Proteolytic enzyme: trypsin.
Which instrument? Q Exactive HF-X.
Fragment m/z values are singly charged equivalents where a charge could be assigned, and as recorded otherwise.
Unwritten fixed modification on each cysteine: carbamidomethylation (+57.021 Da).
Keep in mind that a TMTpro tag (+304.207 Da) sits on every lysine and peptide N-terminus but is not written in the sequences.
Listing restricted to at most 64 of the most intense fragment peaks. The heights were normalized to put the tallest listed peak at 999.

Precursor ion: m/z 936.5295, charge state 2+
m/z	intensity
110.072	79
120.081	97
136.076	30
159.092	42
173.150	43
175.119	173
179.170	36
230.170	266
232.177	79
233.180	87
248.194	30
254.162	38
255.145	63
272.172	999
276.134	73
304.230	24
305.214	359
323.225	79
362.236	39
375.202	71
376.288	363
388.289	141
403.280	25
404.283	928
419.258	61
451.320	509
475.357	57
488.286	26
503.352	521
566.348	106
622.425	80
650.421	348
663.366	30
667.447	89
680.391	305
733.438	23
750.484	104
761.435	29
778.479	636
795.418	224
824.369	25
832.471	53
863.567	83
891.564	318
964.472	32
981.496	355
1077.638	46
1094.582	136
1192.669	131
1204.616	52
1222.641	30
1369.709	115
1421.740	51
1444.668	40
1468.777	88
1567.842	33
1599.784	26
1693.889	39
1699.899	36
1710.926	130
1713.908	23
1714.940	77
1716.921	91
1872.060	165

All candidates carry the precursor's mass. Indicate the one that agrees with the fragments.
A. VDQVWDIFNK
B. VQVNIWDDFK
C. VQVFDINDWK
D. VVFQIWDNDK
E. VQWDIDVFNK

D, that is, VVFQIWDNDK. The matched b and y ions number 4 for A, 4 for B, 6 for C, 17 for D and 4 for E.

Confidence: 99%
Fragment ions:
451.320	y1 +K
566.348	y2 +D
680.391	y3 +N
795.418	y4 +D
981.496	y5 +W
1094.582	y6 +I
1222.641	y7 +Q
1369.709	y8 +F
1468.777	y9 +V
404.283	b1 +V
503.352	b2 +V
650.421	b3 +F
778.479	b4 +Q
891.564	b5 +I
1077.638	b6 +W
1192.669	b7 +D
1421.740	b9 +ND
663.366	y3-NH3
964.472	y5-NH3
376.288	a1
475.357	a2
622.425	a3
750.484	a4
863.567	a5
1872.060	parent
276.134	int FQ
375.202	int VFQ
488.286	int VFQI
120.081	immonium F
159.092	immonium W
305.214	whole tag